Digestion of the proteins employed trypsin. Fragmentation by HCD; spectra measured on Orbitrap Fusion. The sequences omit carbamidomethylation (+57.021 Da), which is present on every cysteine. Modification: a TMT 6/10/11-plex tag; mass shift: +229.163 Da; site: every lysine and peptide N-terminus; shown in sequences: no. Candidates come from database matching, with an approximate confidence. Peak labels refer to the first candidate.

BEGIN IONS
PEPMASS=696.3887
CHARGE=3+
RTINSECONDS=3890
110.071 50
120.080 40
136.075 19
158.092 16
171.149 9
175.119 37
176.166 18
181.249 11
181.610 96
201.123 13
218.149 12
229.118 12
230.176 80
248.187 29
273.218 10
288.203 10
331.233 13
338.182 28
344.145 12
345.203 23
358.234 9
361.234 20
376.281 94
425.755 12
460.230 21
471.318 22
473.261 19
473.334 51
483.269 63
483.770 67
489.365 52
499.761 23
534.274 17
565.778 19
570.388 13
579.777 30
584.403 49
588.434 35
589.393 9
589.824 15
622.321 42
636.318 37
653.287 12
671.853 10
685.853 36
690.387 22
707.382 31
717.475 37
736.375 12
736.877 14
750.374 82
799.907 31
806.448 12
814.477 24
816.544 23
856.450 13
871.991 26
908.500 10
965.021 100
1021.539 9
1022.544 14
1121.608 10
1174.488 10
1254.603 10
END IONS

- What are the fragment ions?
  345.20 b1, 376.28 y1, 460.23 b2, 489.37 y2, 499.76 b7 2+, 579.78 b8 2+, 588.43 y3, 636.32 b9 2+, 685.85 b10 2+, 690.39 prec-H2O 3+, 717.48 y4, 750.37 b11 2+, 799.91 b12 2+, 814.48 y12 2+, 816.54 y5, 856.45 b13 2+, 871.99 y13 2+, 1254.60 b9-NH3

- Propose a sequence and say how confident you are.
  DDRPVGECLVEVLK
Probability correct: 0.90

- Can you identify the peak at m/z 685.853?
  Peak m/z 685.853 -> b10 2+: the first 10 residues (DDRPVGECLV), charge 2+.

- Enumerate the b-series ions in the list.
  b1, b2, b7, b8, b9, b10, b11, b12 and b13.

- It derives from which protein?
  HTH-type transcriptional repressor BdcR (bdcR, P39334), residues 85 to 98.

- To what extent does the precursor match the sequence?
  With a calculated m/z of 696.3906, the error comes to -2.7 ppm.